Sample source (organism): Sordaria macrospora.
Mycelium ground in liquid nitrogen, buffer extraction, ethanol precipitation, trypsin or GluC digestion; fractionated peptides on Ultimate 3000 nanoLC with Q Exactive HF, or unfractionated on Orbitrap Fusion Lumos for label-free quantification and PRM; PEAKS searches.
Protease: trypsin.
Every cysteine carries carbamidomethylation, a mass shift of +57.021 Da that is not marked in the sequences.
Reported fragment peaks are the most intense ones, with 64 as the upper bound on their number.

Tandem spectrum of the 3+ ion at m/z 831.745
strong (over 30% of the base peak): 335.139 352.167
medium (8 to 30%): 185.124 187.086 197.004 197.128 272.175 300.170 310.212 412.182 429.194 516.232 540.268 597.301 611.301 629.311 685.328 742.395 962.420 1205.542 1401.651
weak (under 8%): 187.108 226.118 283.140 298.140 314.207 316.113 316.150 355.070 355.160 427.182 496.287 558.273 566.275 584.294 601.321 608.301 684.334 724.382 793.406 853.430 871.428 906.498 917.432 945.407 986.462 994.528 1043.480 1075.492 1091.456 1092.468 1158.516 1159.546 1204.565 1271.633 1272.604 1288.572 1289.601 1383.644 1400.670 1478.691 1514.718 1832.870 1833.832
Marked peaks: y2 at 352.167, b4 at 429.194, b5 at 516.232, b6 at 629.311, b7 at 742.395, b8 at 871.428, b9 at 986.462, b14 at 1478.691, b17 at 1832.870, b6-H2O at 611.301, b7-H2O at 724.382, b8-H2O at 853.430, a6 at 601.321, internal GPQ at 283.140, internal DSL-H2O at 298.140, internal PVL at 310.212, internal SLL at 314.207, internal AED at 316.113, internal DSL at 316.150, internal PQE at 355.160, internal GPQE at 412.182, internal PVLW at 496.287
Call: LAEDSLLEDYSGKGPQEPVLWF
Conf.: very likely
Mods: none; Chemical formula: C115H169N25O37; Calculated monoisotopic mass: 2492.2111 Da; Share of listed intensity explained: 33%; Bonds covered: 9 of 21; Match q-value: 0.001; Species: Sordaria macrospora; Residues the ladder does not order: L1-D4, Y10-G14, P15-E17, P18-L20, W21-F22